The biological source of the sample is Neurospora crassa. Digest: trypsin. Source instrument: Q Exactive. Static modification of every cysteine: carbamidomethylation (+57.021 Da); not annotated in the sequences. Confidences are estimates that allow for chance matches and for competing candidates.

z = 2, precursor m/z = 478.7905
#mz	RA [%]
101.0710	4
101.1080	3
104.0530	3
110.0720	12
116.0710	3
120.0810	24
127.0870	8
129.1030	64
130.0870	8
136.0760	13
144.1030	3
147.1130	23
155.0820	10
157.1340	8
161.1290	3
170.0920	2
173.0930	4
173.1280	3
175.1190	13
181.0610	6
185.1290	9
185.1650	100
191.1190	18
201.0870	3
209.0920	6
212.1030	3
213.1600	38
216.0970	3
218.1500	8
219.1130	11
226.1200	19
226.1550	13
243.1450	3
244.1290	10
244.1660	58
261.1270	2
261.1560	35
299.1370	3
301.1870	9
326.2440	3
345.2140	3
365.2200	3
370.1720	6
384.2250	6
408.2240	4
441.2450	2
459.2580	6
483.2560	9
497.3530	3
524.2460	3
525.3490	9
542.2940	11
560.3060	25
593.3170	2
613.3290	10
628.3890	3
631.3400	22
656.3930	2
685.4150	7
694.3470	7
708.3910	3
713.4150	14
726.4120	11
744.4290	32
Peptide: LVLATGGTPK
Match confidence: 99%
Other possibilities: none in contention
PTMs: none | Monoisotopic mass: 955.5702 Da | Error: -4.0 ppm | Explained intensity: 63% | Cleavages seen: 7 of 9 | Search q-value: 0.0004 | Taxon: Neurospora crassa | Precursor neutral mass: 955.566 Da | Residues the ladder does not order: L1-V2
Fragment assignments:
147.1130: y1
244.1660: y2
345.2140: y3
459.2580: y5
560.3060: y6
631.3400: y7
744.4290: y8
213.1600: b2
326.2440: b3
713.4150: b8
129.1030: y1-H2O
130.0870: y1-NH3
226.1550: y2-H2O
384.2250: y4-H2O
441.2450: y5-H2O
542.2940: y6-H2O
613.3290: y7-H2O
726.4120: y8-H2O
185.1650: a2
155.0820: internal AT-H2O
157.1340: internal LA-CO
173.0930: internal AT
185.1290: internal LA
216.0970: internal TGG
101.1080: immonium K